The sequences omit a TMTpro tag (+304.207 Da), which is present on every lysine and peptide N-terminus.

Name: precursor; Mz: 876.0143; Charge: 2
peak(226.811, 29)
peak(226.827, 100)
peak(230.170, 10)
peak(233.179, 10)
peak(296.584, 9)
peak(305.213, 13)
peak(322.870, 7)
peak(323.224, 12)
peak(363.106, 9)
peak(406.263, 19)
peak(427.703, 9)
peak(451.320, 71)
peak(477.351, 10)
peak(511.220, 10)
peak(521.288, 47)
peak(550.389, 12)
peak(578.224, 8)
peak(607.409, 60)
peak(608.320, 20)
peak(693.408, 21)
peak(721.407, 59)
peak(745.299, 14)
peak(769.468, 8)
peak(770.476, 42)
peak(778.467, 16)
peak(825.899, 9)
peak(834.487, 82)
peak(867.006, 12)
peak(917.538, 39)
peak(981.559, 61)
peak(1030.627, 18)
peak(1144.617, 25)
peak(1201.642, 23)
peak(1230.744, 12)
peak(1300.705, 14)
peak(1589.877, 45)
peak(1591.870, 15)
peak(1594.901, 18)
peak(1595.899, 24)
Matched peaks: 834.49 (b5), 451.32 (y1), 981.56 (b6), 607.41 (y3), 721.41 (b4), 521.29 (b2), 770.48 (y4), 917.54 (y5), 1144.62 (b7), 1201.64 (b8), 693.41 (a4), 608.32 (b3), 406.26 (b1), 1030.63 (y6), 1300.71 (b9), 305.21 (cleaved tag), 867.01 (precursor-H2O²⁺), 550.39 (y2), 1230.74 (y8)
Peptide matches:
1) TDSLLFYGVK (0.99)
PTMs: only the fixed ones
Molecular formula: C70[13C]14H133N13[15N]4O22
Theoretical neutral mass: 1750.0162 Da
Error: -1.2 ppm
Backbone bonds with an ion: 9 of 9
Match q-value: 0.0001
Organism: Bdellovibrio bacteriovorus
Order not fixed by the main ion series: none

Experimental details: Derived from Bdellovibrio bacteriovorus HD100. The sample: strain: HD100 and K-12 MG1655; material: cell pellet; genotype: wild type; medium: Ca/HEPES buffer. Protease: trypsin. Instrument | Orbitrap Fusion Lumos.